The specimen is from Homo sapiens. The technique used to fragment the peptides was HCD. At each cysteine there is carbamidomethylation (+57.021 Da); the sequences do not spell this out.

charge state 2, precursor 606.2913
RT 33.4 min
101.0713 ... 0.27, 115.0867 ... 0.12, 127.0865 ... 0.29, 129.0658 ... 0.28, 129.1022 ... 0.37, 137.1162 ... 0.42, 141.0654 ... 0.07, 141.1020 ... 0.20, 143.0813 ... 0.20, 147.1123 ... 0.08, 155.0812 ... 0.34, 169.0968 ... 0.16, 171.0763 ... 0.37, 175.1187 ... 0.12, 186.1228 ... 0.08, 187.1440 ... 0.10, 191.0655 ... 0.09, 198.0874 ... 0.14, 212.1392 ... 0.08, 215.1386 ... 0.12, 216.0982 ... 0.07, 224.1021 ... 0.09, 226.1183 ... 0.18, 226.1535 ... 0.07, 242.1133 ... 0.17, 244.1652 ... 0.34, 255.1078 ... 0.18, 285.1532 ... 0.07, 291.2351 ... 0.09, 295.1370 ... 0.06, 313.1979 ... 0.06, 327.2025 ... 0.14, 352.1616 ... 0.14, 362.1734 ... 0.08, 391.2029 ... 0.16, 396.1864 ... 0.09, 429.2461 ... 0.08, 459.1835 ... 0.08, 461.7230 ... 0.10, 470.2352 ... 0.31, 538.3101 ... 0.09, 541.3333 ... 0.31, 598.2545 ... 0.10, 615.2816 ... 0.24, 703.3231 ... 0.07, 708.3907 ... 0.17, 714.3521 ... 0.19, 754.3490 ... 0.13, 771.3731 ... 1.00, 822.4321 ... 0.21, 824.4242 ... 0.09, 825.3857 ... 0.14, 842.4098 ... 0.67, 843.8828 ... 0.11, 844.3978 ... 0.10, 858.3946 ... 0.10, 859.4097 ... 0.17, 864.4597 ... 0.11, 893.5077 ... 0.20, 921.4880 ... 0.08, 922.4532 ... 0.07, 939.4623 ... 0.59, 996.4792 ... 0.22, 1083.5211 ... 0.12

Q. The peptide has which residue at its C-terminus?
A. It is aspartate (D).

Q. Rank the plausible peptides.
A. GASGPAGVRGPNGD - almost certain, 99%

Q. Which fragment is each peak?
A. 101.0713 a2+; 127.0865 internal-GP-CO; 129.0658 b2+; 141.1020 internal-PA-CO; 155.0812 internal-GP; 169.0968 internal-PA; 191.0655 y2+; 198.0874 b3-H2O+; 216.0982 b3+; 224.1021 internal-SGP-H2O; 226.1183 internal-GPA; 242.1133 internal-SGP; 255.1078 b4-H2O+; 313.1979 internal-GVR; 352.1616 b5-H2O+; 459.1835 y5+; 461.7230 y10-NH3++; 470.2352 y10++; 538.3101 internal-PAGVRG; 598.2545 y6-NH3+; 615.2816 y6+; 714.3521 y7+; 754.3490 y8-NH3+; 771.3731 y8+; 825.3857 y9-NH3+; 842.4098 y9+; 939.4623 y10+; 996.4792 y11+; 1083.5211 y12+

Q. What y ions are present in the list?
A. y2, y5, y6, y7, y8, y9, y10, y11 and y12.

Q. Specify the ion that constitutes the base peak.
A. The peak at m/z 771.3731 is assigned to y8+, which represents the last 8 residues (GVRGPNGD), charge 1+.